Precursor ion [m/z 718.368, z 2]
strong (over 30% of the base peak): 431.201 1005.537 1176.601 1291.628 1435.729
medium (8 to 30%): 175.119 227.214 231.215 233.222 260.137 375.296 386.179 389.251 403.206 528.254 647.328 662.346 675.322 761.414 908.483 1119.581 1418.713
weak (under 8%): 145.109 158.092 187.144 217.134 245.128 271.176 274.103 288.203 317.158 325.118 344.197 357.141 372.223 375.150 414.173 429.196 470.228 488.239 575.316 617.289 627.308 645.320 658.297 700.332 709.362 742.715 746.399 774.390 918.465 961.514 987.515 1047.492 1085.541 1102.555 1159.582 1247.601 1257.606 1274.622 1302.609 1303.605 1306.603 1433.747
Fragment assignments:
175.12 → y1 +R
288.20 → y2 +L
389.25 → y3 +T
575.32 → y5 +GE
662.35 → y6 +S
761.41 → y7 +V
908.48 → y8 +F
1005.54 → y9 +P
1119.58 → y10 +N
1176.60 → y11 +G
260.14 → b1 +[iTRAQ4plex]-D
317.16 → b2 +G
431.20 → b3 +N
528.25 → b4 +P
675.32 → b5 +F
774.39 → b6 +V
1047.49 → b9 +SGE
158.09 → y1-NH3
271.18 → y2-NH3
372.22 → y3-NH3
645.32 → y6-NH3
1102.56 → y10-NH3
1159.58 → y11-NH3
414.17 → b3-NH3
658.30 → b5-NH3
403.21 → a3
647.33 → a5
746.40 → a6
709.36 → p-H2O++
1435.73 → p
217.13 → internal PF-CO
245.13 → internal PF
274.10 → internal SGE
344.20 → internal PFV
375.15 → internal SGET
617.29 → internal PFVSGE
145.11 → intact tag
Peptide matches:
#1 [iTRAQ4plex]-DGNPFVSGETLR [0.99]
Modifications: an iTRAQ 4-plex tag on the N-terminus
Molecular formula: C59[13C]3H98N17[15N]O21
Share of listed intensity explained: 73%
Backbone bonds with an ion: 10 of 11
Protein match: Phosphoenolpyruvate carboxylase (ppc, Q5F5A9)
Protein positions: 253-264
Protein's organism: Neisseria gonorrhoeae
Order taken from the database: G8-E9

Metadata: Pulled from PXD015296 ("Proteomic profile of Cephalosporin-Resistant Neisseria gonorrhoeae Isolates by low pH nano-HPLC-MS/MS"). Sample source (organism): Neisseria gonorrhoeae. Sample details: material: cells; medium: GC agar; time: 20 h growth; extract: whole-cell lysate, tryptic peptides; itraq channels: reference strain ATCC 49226 (114) and three cephalosporin-resistant clinical isolates (115, 116, 117). Digested with trypsin. Instrument = Q Exactive.